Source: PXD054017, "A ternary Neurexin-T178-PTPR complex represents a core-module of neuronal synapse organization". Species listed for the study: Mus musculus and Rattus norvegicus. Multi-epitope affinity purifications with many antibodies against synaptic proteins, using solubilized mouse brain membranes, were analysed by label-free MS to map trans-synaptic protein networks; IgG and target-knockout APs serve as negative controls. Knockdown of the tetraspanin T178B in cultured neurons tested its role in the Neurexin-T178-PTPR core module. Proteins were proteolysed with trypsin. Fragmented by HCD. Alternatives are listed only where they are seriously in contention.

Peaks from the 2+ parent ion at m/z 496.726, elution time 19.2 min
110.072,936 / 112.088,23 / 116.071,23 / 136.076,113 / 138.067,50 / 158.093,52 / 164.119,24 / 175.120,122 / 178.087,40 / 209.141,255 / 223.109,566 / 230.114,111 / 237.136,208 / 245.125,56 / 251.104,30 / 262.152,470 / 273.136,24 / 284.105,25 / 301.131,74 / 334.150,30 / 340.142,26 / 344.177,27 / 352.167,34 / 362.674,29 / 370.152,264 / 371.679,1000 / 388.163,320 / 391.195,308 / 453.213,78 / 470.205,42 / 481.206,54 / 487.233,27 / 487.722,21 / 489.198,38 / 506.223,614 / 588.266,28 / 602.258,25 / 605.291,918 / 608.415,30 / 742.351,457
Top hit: SYHVDESR
Estimated probability: 0.99
Modified residues: none
Cleavages seen: 7 of 7
Precursor neutral mass: 991.437 Da
Order not fixed by the main ion series: none
Assigned peaks:
ion	m/z
y6²⁺	371.679
imm(H)	110.072
y5	605.291
y4	506.223
a2	223.109
y2	262.152
y6	742.351
b3	388.163
y3	391.195
b3-H2O	370.152
int. HV-CO	209.141
int. HV	237.136
y1	175.120
imm(Y)	136.076
y7²⁺	453.213
int. YH	301.131
y2-NH3	245.125
int. HVDE	481.206
y1-NH3	158.093
y4-NH3	489.198
b2	251.104
y6-H2O²⁺	362.674
y5-NH3	588.266
b4	487.233
b5	602.258
int. YH-CO	273.136
imm(R-NH3)	112.088
p-H2O²⁺	487.722